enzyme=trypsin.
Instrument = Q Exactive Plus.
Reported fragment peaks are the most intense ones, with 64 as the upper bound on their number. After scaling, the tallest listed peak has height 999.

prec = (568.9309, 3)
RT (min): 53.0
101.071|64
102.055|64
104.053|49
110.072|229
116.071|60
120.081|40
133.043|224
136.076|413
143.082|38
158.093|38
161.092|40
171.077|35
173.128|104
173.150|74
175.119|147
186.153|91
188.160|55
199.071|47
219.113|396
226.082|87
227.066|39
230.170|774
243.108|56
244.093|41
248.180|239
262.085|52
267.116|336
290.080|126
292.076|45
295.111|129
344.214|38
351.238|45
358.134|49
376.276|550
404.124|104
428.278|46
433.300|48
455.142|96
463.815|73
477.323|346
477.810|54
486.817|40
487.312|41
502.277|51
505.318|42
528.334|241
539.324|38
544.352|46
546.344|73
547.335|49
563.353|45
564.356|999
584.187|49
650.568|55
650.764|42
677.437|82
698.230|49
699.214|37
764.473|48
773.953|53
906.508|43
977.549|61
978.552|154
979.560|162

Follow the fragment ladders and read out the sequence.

With m/z 568.9309 and charge 3+, the precursor has a neutral mass of 1703.771 Da.

y ladder as read from the C-terminus, with water plus a proton (19.018) as the base:
y1 376.276: +357.258 = K(+229.16)
y2 477.323: +101.047 = T
y3 564.356: +87.033 = S
y4 677.437: +113.081 = L/I
y5 764.473: +87.036 = S
MH+ exceeds the last y ion by 940.31, corresponding to an unresolved gap

b ladder as read from the N-terminus, with a proton (1.007) as the base:
b2 295.111: +294.104 = perhaps F + M(+15.99), or M + Y (order unknown)
b3 455.142: +160.031 = C(+57.02)
b4 584.187: +129.045 = E
b5 698.230: +114.043 = N

Between the cleavages of b 698.230 and y 764.473, by the precursor mass: 243.08 = perhaps D + Q, or E + N, or G + W (order unknown)

Reading, N- to C-terminus: <294.104>C(+57.02)EN<243.08>SLSTK(+229.16) (unresolved stretches are given as masses). Leu and Ile weigh the same, so both are written L.

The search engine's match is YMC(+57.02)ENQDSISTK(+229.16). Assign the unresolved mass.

294.104 = YM (calculated 294.104)
243.08 = QD (calculated 243.086)
Total: 1703.770 Da calculated, 1703.771 Da from the precursor.

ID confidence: 0.99
Peak assignments:
376.276 → y1
477.323 → y2
564.356 → y3
677.437 → y4
764.473 → y5
295.111 → b2
455.142 → b3
584.187 → b4
698.230 → b5
546.344 → y3-H2O
547.335 → y3-NH3
267.116 → a2
226.082 → internal EN-H2O
243.108 → internal NQ
244.093 → internal EN
262.085 → internal C(+57.02)E-CO
290.080 → internal C(+57.02)E
292.076 → internal MC(+57.02)
358.134 → internal NQD
404.124 → internal C(+57.02)EN
101.071 → imm(Q)
102.055 → imm(E)
104.053 → imm(M)
133.043 → imm(C(cam))
136.076 → imm(Y)
230.170 → tag ion